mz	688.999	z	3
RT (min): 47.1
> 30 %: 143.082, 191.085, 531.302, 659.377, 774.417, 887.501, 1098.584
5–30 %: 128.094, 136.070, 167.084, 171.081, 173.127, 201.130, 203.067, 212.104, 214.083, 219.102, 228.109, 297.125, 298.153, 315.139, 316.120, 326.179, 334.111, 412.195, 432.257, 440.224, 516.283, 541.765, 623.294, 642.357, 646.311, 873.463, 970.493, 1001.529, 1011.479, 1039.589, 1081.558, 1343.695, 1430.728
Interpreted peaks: 191.085 (a2), 203.067 (int. DS), 212.104 (int. PN), 334.111 (b3), 432.257 (y3), 642.357 (y5-NH3), 659.377 (y5), 774.417 (y6), 887.501 (y7), 1001.529 (y8), 1081.558 (y9-NH3), 1098.584 (y9), 1343.695 (y12), 1430.728 (y13)
Sequence: SMDSLTSGSTPNLDQVREK - 98%
Mods: none; Monoisotopic mass: 2063.9793 Da; Matched intensity: 51%; Backbone bonds with an ion: 9 of 18; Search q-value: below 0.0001; Protein's organism: Corynebacterium glutamicum; Residues the ladder does not order: S1-D3, S4-T6, G8-T10, Q15-V16, R17-K19

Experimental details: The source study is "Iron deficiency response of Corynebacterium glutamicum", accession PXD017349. Sample from Corynebacterium glutamicum ATCC 13032. Cells disrupted by bead beating; soluble proteins digested in solution with trypsin; ultrafiltered through a 10 kDa filter; nanoLC-MS/MS shotgun (DDA) and SWATH-MS on a TripleTOF 6600. The sample: strain: ATCC 13032; genotype: wild type; material: cells; medium: glucose minimal medium; time: late exponential phase; treatment: regular iron; dose: 36 µM iron. Peptides were produced with trypsin as the protease. Measured on TripleTOF 6600.